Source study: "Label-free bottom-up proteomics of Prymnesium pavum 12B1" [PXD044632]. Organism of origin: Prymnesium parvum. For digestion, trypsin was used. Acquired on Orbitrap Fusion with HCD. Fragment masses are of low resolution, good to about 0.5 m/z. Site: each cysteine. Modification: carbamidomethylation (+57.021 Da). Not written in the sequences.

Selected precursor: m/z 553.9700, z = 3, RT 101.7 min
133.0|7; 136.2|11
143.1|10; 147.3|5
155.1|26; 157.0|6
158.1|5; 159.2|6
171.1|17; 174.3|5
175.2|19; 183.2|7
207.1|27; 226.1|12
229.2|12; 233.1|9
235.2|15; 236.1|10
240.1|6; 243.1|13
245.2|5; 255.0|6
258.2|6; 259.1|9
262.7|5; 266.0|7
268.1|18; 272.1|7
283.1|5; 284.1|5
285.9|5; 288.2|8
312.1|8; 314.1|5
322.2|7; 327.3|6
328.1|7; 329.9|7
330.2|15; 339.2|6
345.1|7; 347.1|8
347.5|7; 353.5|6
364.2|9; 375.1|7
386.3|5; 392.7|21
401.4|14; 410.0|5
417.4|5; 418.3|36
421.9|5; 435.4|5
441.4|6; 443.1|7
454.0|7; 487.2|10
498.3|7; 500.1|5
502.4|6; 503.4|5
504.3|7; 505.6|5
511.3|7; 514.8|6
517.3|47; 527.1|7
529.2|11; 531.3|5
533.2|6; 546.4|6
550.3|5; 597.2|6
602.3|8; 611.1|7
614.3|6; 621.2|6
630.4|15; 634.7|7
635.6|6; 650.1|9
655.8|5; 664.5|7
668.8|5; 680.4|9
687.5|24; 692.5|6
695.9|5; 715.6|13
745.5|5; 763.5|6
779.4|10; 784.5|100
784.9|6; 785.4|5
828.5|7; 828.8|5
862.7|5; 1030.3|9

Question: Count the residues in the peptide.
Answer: Its length is 16 residues.

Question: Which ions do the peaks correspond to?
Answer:
175.2 y1
207.1 a2
235.2 b2
258.2 y2-H2O
330.2 y3-NH3
347.1 y3
392.7 y8^2
418.3 y4
487.2 b9^2
517.3 y5
630.4 y6
687.5 y7
763.5 b7
784.5 y8

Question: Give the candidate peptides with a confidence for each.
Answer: SFAQSELLPGIVAATR [99%]

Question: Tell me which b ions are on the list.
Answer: b2, b7 and b9.